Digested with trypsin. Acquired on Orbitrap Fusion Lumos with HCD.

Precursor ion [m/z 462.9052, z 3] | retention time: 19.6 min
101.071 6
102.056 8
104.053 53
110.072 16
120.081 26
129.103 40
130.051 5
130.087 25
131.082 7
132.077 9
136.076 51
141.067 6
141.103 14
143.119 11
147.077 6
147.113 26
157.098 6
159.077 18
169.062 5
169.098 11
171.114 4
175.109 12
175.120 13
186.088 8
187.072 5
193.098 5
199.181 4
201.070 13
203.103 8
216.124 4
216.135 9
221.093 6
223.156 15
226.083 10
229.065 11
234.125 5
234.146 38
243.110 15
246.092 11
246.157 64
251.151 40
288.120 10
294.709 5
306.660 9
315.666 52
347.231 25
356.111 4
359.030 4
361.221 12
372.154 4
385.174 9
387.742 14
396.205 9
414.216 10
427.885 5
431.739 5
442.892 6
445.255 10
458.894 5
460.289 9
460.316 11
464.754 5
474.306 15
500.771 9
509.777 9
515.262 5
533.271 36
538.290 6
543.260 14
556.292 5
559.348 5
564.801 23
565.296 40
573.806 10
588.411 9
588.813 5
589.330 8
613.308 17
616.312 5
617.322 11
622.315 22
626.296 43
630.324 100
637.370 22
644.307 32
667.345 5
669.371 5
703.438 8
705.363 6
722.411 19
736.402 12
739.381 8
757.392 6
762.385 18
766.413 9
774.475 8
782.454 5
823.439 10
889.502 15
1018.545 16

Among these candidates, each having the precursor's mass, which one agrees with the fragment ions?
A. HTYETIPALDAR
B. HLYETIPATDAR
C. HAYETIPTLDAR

B, that is, HLYETIPATDAR. b and y ions matched to peaks: 2 for A, 10 for B and 2 for C.

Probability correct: 0.99
Explained peaks:
ion	m/z
y1	175.120
y2	246.157
y5	533.271
y6	630.324
y6++	315.666
b2	251.151
b3	414.216
b4	543.260
b5	644.307
b6	757.392
y5-H2O	515.262
y6-H2O++	306.660
b3-H2O	396.205
b5-H2O	626.296
b6-H2O	739.381
a2	223.156
a5	616.312
ATD internal	288.120
PATD internal	385.174
imm(E)	102.056
imm(H)	110.072
imm(Y)	136.076